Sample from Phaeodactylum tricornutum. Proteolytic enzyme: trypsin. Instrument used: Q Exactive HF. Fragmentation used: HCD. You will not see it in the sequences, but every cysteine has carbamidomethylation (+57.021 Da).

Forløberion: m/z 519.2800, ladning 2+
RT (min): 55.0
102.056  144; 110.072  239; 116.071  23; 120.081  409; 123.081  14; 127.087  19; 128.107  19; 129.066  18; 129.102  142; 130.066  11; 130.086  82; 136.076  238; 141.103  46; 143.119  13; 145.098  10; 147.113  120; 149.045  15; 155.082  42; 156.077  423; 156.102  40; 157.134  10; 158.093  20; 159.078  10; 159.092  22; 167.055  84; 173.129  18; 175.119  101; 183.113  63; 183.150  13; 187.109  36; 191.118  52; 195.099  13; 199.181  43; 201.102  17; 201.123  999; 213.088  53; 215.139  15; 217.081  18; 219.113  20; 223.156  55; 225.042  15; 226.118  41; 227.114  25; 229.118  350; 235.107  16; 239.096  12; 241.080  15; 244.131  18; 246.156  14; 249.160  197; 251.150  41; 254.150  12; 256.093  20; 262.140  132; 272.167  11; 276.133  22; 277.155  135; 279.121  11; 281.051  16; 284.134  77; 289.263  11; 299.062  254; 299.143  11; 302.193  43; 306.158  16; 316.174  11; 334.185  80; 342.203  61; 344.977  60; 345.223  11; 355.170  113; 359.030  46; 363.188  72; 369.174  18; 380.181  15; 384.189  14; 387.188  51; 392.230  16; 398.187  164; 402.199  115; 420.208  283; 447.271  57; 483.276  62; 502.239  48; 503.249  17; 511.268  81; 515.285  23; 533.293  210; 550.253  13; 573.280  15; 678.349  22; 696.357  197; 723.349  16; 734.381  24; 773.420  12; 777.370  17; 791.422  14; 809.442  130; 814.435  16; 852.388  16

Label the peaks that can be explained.
147.113	y1+
262.140	y2+
363.188	y3+
420.208	y4+
533.293	y5+
696.357	y6+
809.442	y7+
229.118	b2+
342.203	b3+
129.102	y1-H2O+
130.086	y1-NH3+
244.131	y2-H2O+
402.199	y4-H2O+
515.285	y5-H2O+
678.349	y6-H2O+
201.123	a2+
159.078	int. GT
217.081	int. TD
249.160	int. LY-CO
277.155	int. LY
387.188	int. IGTD
136.076	imm Y

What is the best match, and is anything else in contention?
DLLYIGTDK [0.99]
Apparently also in the isolation window: M(ox)LHIPDEEAFAGAH, 3+, precursor 518.57. Ions: y1+ 156.077, y2+ 227.114, y3+ 284.134, y4+ 355.170, b3+ 398.187, y5+ 502.239, b4+ 511.268, y6+ 573.280, b6+ 723.349, b7+ 852.388